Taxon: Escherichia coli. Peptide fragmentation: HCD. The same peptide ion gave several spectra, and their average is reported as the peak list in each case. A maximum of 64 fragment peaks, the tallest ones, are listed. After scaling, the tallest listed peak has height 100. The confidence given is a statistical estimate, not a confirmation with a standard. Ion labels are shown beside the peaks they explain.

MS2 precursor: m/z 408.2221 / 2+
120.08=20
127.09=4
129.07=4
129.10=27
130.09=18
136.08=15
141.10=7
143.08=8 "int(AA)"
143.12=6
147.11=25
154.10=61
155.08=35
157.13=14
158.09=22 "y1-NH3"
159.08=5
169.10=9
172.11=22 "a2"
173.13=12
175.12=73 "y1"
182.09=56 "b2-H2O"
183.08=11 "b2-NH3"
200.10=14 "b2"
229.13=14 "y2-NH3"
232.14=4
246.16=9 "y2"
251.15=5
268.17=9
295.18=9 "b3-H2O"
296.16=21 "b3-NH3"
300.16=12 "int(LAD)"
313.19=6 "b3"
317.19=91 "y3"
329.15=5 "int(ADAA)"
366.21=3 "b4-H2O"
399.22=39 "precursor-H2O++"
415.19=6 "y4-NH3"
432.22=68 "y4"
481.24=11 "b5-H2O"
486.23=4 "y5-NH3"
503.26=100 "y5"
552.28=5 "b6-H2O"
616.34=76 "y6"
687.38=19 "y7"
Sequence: QALADAAR
How sure: 99%
PTMs: none | Calculated mass: 814.4297 Da | Matched intensity: 72% | Cleavages seen: 7 of 7 | Order not shown by the fragments: none